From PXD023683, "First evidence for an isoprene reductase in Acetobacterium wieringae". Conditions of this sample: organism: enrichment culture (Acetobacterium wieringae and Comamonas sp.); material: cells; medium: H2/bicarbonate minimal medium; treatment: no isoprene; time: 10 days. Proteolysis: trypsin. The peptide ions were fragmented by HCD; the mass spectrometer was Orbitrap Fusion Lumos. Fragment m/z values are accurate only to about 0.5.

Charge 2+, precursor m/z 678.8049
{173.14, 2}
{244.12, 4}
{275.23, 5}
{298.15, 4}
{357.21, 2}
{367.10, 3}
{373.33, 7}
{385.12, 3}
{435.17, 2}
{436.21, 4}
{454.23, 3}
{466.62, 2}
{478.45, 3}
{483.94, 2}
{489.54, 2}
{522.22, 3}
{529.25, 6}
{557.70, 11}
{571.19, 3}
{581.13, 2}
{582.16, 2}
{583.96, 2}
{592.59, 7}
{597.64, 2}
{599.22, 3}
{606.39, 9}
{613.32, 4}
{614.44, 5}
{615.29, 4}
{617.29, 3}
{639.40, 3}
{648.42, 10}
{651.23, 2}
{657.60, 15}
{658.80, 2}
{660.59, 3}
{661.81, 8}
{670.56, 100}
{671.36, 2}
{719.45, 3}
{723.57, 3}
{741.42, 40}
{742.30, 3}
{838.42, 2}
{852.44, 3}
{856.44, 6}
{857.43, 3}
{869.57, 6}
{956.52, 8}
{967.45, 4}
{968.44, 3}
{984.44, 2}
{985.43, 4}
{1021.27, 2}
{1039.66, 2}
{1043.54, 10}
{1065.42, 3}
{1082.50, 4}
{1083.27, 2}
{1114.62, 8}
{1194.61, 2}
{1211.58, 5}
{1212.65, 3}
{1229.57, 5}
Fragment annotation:
275.23	y2 +KK
648.42	y5 +EED
719.45	y6 +A
856.44	y7 +H
557.70	y9^2+ +EQ
173.14	b1 +[Carbamyl]-E
244.12	b2 +A
1082.50	b9
1065.42	b9-NH3
857.43	y7 M+1
Top hit: [Carbamyl]-EAEQHAEEDKK 85%
Modifications: carbamylation on the N-terminus
Calculated mass: 1355.5953 Da
Observed mass: 1355.595 Da
Residues whose order the peaks leave open: E3-Q4, E7-D9